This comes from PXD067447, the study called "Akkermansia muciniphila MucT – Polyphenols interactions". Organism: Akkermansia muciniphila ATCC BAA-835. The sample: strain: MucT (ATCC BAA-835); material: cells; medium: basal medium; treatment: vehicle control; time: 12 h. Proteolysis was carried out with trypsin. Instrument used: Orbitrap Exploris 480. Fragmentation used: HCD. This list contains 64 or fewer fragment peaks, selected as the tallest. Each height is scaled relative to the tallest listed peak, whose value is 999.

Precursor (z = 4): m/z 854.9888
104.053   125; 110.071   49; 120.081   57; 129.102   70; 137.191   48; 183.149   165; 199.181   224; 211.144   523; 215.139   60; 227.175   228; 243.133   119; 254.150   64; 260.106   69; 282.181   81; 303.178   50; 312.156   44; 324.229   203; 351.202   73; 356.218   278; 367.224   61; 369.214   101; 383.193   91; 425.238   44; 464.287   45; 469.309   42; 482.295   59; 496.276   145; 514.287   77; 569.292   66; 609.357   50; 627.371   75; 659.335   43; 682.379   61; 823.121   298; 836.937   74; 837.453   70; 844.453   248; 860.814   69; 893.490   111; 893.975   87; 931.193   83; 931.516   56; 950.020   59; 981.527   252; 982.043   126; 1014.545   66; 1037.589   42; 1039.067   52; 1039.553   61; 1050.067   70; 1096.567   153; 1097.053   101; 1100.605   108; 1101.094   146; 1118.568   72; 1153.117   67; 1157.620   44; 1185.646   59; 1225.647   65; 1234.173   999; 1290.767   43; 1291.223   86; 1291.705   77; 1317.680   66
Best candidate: ILELSAPLIPGLTAEIIELIAQHHPLTTEQR (99%)
PTMs: none | Molecular formula: C155H258N40O46 | Theoretical neutral mass: 3415.9079 Da | Precursor mass error: +5.3 ppm | Backbone bonds with an ion: 18 of 30 | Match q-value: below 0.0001 | Neutral mass: 3415.926 Da
Interpreted peaks:
immonium H: 110.071
internal PL-28: 183.149
a2: 199.181
internal PL: 211.144
internal LT: 215.139
b2: 227.175
internal LE: 243.133
internal APL: 282.181
y2: 303.178
internal PLI: 324.229
b3: 356.218
internal LSAP: 369.214
b4: 469.309
internal PGLTAE: 569.292
b6-18: 609.357
b6: 627.371
y11^2+: 659.335
y22^3+: 823.121
y14^2+: 836.937
y7: 844.453
y23^3+: 860.814
y15^2+: 893.490
y16^2+: 950.020
y8: 981.527
y17^2+: 1014.545
y18^2+: 1050.067
y19^2+: 1100.605
y9: 1118.568
y21^2+: 1185.646
y22-17^2+: 1225.647
y22^2+: 1234.173
y11: 1317.680